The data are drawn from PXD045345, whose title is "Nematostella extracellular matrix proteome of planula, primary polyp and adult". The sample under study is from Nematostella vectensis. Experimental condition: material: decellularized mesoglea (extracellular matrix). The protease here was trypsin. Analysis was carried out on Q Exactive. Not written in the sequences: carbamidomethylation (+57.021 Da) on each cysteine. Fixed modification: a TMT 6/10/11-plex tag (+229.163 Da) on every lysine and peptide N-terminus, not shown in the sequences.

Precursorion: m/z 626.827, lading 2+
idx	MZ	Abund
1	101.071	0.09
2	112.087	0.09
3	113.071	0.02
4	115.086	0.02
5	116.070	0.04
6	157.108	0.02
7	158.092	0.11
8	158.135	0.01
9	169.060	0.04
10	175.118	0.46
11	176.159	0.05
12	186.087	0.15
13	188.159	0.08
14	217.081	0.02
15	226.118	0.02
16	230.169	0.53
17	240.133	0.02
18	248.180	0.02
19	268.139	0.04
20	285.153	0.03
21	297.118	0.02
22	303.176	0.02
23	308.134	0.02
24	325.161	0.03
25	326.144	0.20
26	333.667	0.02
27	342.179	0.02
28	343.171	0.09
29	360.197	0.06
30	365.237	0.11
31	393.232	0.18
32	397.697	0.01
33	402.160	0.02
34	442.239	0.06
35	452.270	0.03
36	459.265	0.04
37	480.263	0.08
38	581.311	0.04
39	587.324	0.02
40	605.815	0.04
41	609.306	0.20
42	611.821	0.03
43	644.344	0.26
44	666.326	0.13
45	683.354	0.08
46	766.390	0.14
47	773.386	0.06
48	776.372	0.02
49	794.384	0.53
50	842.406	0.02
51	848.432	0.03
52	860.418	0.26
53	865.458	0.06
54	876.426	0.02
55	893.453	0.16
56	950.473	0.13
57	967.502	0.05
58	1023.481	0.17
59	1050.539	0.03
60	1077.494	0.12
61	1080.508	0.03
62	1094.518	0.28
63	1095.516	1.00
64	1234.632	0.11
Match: YSEGQVGQR
Est. probability: 0.99
Other candidates: nothing close
Modified residues: only the fixed ones | Elemental formula: C50[13C]4H86N15[15N]O18 | Theoretical neutral mass: 1251.6411 Da | Bonds covered: 8 of 8 | Organism: Nematostella vectensis | Order not shown by the fragments: none
Fragment matches: [(175.118, "y1"), (303.176, "y2"), (360.197, "y3"), (459.265, "y4"), (587.324, "y5"), (644.344, "y6"), (773.386, "y7"), (860.418, "y8"), (393.232, "b1"), (480.263, "b2"), (609.306, "b3"), (666.326, "b4"), (794.384, "b5"), (893.453, "b6"), (950.473, "b7"), (157.108, "y1-H2O"), (158.092, "y1-NH3"), (343.171, "y3-NH3"), (442.239, "y4-NH3"), (842.406, "y8-H2O"), (776.372, "b5-H2O"), (876.426, "b6-NH3"), (365.237, "a1"), (452.270, "a2"), (581.311, "a3"), (766.390, "a5"), (865.458, "a6"), (186.087, "internal-GQ"), (217.081, "internal-SE"), (285.153, "internal-GQV"), (402.160, "internal-SEGQ"), (101.071, "imm Q"), (112.087, "imm R-NH3"), (230.169, "cleaved tag")]